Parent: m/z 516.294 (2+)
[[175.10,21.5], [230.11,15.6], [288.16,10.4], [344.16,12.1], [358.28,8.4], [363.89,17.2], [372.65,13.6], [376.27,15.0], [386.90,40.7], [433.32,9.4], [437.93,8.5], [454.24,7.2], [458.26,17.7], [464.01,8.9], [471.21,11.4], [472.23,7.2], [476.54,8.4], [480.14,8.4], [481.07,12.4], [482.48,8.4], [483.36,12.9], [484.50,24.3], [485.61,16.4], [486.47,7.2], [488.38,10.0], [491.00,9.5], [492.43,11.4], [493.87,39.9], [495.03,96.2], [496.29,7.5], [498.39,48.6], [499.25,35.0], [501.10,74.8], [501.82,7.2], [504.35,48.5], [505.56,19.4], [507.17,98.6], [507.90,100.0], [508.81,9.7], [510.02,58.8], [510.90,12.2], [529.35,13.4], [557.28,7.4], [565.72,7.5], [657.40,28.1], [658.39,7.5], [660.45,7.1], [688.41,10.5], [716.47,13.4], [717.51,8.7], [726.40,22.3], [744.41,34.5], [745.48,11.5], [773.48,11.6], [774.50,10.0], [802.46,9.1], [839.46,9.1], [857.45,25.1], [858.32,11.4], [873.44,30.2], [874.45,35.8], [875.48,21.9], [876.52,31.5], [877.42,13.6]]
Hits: {"(tmt)-NNAQSIR": "95%"}
Matched intensity: 25%
Backbone bonds with an ion: 6 of 6
Observed mass: 1030.573 Da
Order not fixed by the main ion series: none
Peak labels:
175.10,y1+
288.16,y2+
344.16,b1+
458.26,b2+
507.17,p-H2O++
529.35,b3+
557.28,y5-NH3+
657.40,b4+
658.39,b4+ isotope
688.41,y6+
726.40,b5-H2O+
744.41,b5+
745.48,b5+ isotope
839.46,b6-H2O+
857.45,b6+
858.32,b6+ isotope

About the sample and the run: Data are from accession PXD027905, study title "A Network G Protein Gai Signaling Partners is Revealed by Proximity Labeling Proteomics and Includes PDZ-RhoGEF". The biological material was derived from Homo sapiens. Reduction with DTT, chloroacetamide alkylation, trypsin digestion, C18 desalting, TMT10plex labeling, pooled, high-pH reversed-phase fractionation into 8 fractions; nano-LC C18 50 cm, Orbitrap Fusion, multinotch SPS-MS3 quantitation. Protein digestion was performed with trypsin. MS instrument: Orbitrap Fusion | fragmentation: CID. Fragment tolerance: 0.5 m/z.